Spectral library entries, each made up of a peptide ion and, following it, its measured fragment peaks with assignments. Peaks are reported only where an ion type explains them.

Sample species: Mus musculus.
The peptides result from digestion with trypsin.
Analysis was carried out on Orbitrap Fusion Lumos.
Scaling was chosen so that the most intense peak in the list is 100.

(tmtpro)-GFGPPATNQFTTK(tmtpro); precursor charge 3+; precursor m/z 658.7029
120.080[16%] "imm. F"
305.214[42%] "intact tag"
362.236[8%] "b1"
451.319[88%] "y1"
481.308[5%] "a2"
509.303[11%] "b2"
552.367[24%] "y2"
566.325[100%] "b3"
653.414[27%] "y3"
800.483[10%] "y4"
803.468[5%] "a6"
831.468[14%] "b6"
932.516[6%] "b7"
1046.556[5%] "b8"
Confidence: 0.99

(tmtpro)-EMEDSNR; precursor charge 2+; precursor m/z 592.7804
112.087[8%] "imm. R-17"
158.092[16%] "y1-17"
175.119[55%] "y1"
272.135[15%] "y2-17"
289.161[7%] "y2"
305.214[28%] "intact tag"
358.183[5%] "y3-18"
359.167[11%] "y3-17"
376.116[3%] "internal MED"
376.193[100%] "y3"
434.256[18%] "b1"
474.193[7%] "y4-17"
491.220[20%] "y4"
565.298[15%] "b2"
666.342[4%] "a3"
694.340[14%] "b3"
734.276[6%] "y6-17"
751.303[23%] "y6"
809.365[16%] "b4"
Confidence: 0.99

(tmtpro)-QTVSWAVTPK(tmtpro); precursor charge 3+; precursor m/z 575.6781
159.091[45%] "imm. W"
305.214[24%] "intact tag"
451.320[65%] "y1"
516.310[6%] "b2-18"
534.320[19%] "b2"
548.372[100%] "y2"
605.393[6%] "a3"
633.388[25%] "b3"
649.420[13%] "y3"
702.409[32%] "b4-18"
720.420[42%] "b4"
878.504[5%] "a5"
888.488[5%] "b5-18"
906.499[8%] "b5"
977.535[17%] "b6"
Confidence: 0.95
Alternative assignments: (tmtpro)-TQVSWAVTPK(tmtpro), probability 0.05

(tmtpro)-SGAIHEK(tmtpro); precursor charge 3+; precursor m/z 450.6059
110.071[81%] "imm. H"
223.155[1%] "internal IH-28"
239.114[6%] "internal HE-28"
249.098[4%] "internal HE-18"
251.150[2%] "internal IH"
267.109[10%] "internal HE"
305.214[9%] "intact tag"
385.728[2%] "b5^2"
392.246[8%] "b1"
421.272[1%] "a2"
431.257[3%] "b2-18"
492.310[41%] "a3"
520.305[100%] "b3"
562.352[6%] "y2-18"
580.362[33%] "y2"
605.394[17%] "a4"
633.389[41%] "b4"
717.421[21%] "y3"
742.452[2%] "a5"
770.447[2%] "b5"
Confidence: 0.95